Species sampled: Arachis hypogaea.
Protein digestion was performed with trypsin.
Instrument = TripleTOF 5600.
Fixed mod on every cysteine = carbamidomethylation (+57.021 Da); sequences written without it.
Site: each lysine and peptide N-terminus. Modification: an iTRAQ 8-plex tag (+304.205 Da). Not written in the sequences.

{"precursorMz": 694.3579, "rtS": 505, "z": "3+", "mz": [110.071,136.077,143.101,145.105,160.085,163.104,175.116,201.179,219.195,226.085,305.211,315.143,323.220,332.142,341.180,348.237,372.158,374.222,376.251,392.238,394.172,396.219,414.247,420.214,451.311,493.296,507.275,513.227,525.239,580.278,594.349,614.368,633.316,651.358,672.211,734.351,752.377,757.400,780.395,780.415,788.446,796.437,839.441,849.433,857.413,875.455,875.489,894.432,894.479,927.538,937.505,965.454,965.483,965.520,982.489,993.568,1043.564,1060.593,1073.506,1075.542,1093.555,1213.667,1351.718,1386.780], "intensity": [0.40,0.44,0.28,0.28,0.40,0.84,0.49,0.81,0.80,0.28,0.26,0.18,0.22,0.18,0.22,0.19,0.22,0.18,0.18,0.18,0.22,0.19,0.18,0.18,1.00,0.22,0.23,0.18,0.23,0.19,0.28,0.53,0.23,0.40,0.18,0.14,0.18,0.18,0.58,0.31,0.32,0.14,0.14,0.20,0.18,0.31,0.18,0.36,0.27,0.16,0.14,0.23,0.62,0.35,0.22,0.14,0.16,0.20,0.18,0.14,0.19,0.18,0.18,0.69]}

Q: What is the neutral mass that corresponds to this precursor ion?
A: It comes to 2080.052 Da, via (m/z − 1.00728) × 3.

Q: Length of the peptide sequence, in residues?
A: The peptide is 14 residues long.

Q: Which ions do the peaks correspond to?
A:
mz,ion
451.311,y1
965.483,b7
780.395,b5
136.077,imm Y
651.358,b4
894.432,b6
788.446,y4
594.349,b3
305.211,intact tag
493.296,b2
1093.555,b8
392.238,b1
875.489,y5
1075.542,b8-H2O

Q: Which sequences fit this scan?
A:
1. STTGENAQLSSSYK | almost certain, 99%

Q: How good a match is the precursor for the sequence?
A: Theoretical m/z = 694.3705, thus error = -18.2 ppm.

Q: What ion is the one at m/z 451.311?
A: m/z: 451.311 | Ion: y1 | Description: the last residue (K), charge 1+

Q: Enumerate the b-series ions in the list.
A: b1, b2, b3, b4, b5, b6, b7 and b8.